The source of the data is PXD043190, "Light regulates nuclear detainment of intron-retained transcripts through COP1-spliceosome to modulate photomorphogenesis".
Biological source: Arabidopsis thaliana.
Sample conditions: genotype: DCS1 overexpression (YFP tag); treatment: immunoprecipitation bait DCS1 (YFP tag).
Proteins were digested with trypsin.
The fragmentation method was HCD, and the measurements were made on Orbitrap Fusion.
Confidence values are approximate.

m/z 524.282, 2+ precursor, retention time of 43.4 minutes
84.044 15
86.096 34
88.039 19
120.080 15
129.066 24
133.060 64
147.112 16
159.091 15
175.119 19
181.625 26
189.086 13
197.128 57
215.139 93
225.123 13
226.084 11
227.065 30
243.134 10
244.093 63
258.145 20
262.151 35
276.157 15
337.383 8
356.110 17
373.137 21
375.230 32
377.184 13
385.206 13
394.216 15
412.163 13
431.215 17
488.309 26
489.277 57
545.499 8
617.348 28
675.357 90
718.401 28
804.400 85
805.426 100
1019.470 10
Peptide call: EISTELVEK
Probability: 99%
Not ruled out: nothing close
Molecular formula: C45H78N10O18 | Theoretical neutral mass: 1046.5496 Da | Share of listed intensity explained: 39% | Peptide ends: one end was not made by the enzyme | Stretches of unproven order: E1-I2
Peak assignments: 84.044 [imm. E-H2O], 86.096 [imm. L/I], 147.112 [y1+], 215.139 [a2+], 225.123 [b2-H2O+], 243.134 [b2+], 258.145 [y2-H2O+], 276.157 [y2+], 375.230 [y3+], 394.216 [y7-H2O++], 431.215 [b4+], 488.309 [y4+], 617.348 [y5+], 718.401 [y6+], 805.426 [y7+]